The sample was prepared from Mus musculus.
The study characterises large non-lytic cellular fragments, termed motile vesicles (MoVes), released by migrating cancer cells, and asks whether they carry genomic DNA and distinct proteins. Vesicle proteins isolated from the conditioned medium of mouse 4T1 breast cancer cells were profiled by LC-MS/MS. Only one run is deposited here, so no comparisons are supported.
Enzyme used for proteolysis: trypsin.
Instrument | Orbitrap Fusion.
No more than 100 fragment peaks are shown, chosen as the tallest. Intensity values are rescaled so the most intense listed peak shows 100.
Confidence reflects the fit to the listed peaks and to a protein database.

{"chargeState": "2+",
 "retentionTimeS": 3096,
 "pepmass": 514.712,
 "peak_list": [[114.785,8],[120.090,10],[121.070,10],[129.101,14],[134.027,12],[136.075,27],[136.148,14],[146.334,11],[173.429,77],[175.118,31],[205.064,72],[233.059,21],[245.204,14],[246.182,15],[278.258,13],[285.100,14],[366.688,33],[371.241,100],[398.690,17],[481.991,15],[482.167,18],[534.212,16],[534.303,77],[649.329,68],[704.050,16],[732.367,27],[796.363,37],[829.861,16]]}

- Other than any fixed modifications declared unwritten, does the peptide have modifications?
  Yes - carboxymethylation on C2 and oxidation on M3.

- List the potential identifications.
  AC[Carboxymethyl]M[Oxidation]DYPVR
Probability correct: 99%
Close rivals: none in contention

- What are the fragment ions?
  136.075,imm. Y
175.118,y1
205.064,a2
233.059,b2
366.688,y6-64(2+)
371.241,y3
398.690,y6(2+)
534.303,y4
649.329,y5
732.367,y6-64
796.363,y6

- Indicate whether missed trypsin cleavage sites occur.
  No.

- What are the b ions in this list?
  b2.

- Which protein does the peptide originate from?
  Pituitary tumor-transforming gene 1 protein-interacting protein (Pttg1ip, Q8R143), residues 62 to 69.